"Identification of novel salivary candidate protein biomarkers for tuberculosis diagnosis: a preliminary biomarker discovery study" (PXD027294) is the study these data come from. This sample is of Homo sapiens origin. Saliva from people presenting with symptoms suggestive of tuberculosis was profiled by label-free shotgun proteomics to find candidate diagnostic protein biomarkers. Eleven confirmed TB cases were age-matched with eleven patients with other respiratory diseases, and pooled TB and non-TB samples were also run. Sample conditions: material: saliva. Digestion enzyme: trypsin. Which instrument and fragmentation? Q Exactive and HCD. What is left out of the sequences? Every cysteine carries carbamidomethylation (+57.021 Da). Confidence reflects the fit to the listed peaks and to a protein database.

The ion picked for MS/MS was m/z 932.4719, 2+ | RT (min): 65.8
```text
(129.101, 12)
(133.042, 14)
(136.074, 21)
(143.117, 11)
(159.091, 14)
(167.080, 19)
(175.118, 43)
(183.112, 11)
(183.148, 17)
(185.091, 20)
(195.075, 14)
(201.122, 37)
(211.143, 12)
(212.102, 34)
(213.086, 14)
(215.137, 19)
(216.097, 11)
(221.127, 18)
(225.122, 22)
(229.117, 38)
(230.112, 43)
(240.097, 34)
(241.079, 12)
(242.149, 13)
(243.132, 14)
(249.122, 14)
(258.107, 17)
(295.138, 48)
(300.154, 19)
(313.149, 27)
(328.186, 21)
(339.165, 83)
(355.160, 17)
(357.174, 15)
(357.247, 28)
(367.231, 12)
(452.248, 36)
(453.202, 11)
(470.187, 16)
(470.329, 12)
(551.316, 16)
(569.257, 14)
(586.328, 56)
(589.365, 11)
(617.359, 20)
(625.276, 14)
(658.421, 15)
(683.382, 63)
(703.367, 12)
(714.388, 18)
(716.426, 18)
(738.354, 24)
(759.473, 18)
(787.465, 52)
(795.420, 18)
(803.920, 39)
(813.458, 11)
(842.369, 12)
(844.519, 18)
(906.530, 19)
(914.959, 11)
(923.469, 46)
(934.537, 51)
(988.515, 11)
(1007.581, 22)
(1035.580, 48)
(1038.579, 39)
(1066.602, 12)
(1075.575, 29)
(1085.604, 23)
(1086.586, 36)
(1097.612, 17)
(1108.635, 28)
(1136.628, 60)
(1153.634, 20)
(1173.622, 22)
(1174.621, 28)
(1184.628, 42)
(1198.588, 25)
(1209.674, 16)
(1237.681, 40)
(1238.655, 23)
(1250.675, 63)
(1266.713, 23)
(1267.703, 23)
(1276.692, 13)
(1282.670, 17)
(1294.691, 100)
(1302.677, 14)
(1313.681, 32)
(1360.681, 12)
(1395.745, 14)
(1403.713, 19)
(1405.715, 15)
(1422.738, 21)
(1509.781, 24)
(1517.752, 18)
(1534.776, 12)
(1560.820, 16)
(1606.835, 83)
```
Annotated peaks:
y12 1294.69
y15 1606.84
y10 1136.63
y7 787.47
y8 934.54
int PSQ-H2O 295.14
y9 1035.58
prec-H2O²⁺ 923.47
y1 175.12
a2 230.11
y11 1237.68
y15²⁺ 803.92
b2-H2O 240.10
int PSQ 313.15
y14 1509.78
y13 1422.74
y5 617.36
y6 716.43
b3 355.16
b2 258.11
y13-NH3 1405.72
y12-H2O 1276.69
b2-NH3 241.08
y13-NH3²⁺ 703.37
Call: QEPSQGTTTFAVTS(fo)ILR (prob. 0.55); alternatively QEPSQGTTTFAVT(fo)SILR (prob. 0.30)
The peaks do not settle the modification site.
From protein: Immunoglobulin heavy constant alpha 1 (IGHA1, P01876) | Organism: Homo sapiens